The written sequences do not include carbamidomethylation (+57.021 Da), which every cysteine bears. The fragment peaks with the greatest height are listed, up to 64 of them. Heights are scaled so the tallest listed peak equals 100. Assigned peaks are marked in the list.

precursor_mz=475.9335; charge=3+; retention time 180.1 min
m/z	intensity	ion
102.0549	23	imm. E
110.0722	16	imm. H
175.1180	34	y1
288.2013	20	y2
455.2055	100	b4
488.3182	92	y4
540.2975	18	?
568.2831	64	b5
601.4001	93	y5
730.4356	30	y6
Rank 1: HGPYLQELSLIR
Match probability: 99%
PTMs: none
Chemical formula: C65H104N18O18
Monoisotopic mass: 1424.7776 Da
Precursor error: +0.8 ppm
Intensity explained: 96%
Backbone bonds with an ion: 7 of 11
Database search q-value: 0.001
Source protein: Solute-binding protein family 5 domain-containing protein (THAPSDRAFT_bd938, B8LEL7)
Location: 338-349
Residues the ladder does not order: H1-Y4, S9-L10

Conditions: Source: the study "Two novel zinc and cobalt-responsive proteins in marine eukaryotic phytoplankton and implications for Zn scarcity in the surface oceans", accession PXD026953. Sample conditions: organism: Thalassiosira pseudonana; strain: CCMP1335; material: whole cells; treatment: zinc added (no cobalt); time: log phase; medium: EDTA-buffered trace metal seawater medium. Digestion of the proteins employed trypsin. The instrument used was Q Exactive.